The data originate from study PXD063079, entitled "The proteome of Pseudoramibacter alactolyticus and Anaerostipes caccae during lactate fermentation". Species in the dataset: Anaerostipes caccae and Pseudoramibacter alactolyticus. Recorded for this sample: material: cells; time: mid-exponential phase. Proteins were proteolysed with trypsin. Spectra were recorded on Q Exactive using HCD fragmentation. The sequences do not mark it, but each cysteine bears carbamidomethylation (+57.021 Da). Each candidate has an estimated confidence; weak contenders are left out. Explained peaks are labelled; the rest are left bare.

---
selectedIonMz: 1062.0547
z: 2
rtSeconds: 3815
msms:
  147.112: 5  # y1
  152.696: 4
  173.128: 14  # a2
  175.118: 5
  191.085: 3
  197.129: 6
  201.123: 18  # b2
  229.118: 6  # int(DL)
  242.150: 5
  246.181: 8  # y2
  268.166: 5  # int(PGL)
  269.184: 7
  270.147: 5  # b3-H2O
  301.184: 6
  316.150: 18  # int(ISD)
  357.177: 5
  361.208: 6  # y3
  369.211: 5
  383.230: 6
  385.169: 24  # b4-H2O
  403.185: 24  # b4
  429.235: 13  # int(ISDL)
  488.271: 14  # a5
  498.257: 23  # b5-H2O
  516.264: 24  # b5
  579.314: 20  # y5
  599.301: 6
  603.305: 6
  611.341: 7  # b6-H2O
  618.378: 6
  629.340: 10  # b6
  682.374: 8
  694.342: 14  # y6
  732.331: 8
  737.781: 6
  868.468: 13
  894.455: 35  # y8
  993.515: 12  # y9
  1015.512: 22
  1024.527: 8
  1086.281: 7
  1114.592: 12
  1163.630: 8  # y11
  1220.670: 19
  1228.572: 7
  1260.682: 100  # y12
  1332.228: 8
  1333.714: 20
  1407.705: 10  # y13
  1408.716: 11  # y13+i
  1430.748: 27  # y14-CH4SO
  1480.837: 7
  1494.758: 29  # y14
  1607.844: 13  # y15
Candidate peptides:
1. SISDLISM[Oxidation]PGLVSLDFADVK (prob. 0.99)
Chemical formula: C94H155N21O32S | Calculated monoisotopic mass: 2122.0868 Da | Precursor mass error: +3.8 ppm | Intensity explained: 70% | Backbone bonds with an ion: 14 of 19 | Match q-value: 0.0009 | Protein: Cell division protein FtsZ (ftsZ, E6MGC4) | Protein positions: 196-215 | Taxon: Pseudoramibacter alactolyticus | Order not shown by the fragments: S1-I2, S3-D4, G10-L11, S13-L14, F16-A17